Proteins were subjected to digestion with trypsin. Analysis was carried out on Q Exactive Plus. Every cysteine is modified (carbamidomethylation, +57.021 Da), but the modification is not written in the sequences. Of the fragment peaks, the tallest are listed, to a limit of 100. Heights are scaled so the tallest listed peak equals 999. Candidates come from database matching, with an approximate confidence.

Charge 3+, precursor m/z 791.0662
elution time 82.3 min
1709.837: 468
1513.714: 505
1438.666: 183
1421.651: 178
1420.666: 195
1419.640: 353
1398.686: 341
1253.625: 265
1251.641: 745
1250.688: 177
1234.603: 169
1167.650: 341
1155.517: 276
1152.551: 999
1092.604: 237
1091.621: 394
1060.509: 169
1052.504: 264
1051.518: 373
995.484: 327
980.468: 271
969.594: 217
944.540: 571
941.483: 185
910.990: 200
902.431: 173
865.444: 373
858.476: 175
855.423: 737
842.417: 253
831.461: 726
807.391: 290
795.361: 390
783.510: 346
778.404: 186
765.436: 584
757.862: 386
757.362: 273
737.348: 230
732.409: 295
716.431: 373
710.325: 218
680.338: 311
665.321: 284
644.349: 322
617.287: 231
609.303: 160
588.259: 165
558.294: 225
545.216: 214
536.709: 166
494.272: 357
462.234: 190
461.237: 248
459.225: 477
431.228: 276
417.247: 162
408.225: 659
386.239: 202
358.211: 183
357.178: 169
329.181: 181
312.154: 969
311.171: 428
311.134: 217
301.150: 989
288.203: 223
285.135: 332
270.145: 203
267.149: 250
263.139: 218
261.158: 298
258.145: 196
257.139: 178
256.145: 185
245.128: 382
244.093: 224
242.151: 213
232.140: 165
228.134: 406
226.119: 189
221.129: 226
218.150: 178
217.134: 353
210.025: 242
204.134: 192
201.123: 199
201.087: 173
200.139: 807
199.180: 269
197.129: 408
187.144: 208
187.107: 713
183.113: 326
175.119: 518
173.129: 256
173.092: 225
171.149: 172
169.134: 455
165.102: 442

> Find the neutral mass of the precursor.
2370.177 Da; that is (m/z − 1.00728) times 3.

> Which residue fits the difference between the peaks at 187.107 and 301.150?
For a gap of 114.043, the match is asparagine (N), with residue mass 114.043.

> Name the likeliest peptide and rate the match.
SVNITFPVDFVTADKFEENAK
How sure: 99%

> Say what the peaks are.
b2+ (187.107) | y2-H2O+ (200.139) | y2-NH3+ (201.123) | y2+ (218.150) | b3+ (301.150) | NIT-H2O internal (311.171) | PVD internal (312.154) | NIT internal (329.181) | FPVD internal (459.225) | y4+ (461.237) | ADKF internal (462.234) | PVDFV internal (558.294) | b6-H2O+ (644.349) | y6+ (737.348) | y13++ (757.362) | y13++ isotope (757.862) | y15++ (855.423) | b8+ (858.476) | y7+ (865.444) | y8+ (980.468) | y9+ (1051.518) | y10+ (1152.551) | y11-NH3+ (1234.603) | y12+ (1398.686) | y13+ (1513.714) | y15+ (1709.837)

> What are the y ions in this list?
y2, y4, y6, y7, y8, y9, y10, y12, y13 and y15.

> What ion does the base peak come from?
The annotation at m/z 1152.551 is y10+, which stands for the last 10 residues (TADKFEENAK), charge 1+.

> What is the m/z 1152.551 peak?
m/z 1152.551, ion y10+, the last 10 residues (TADKFEENAK), charge 1+.

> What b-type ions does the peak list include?
b2, b3 and b8.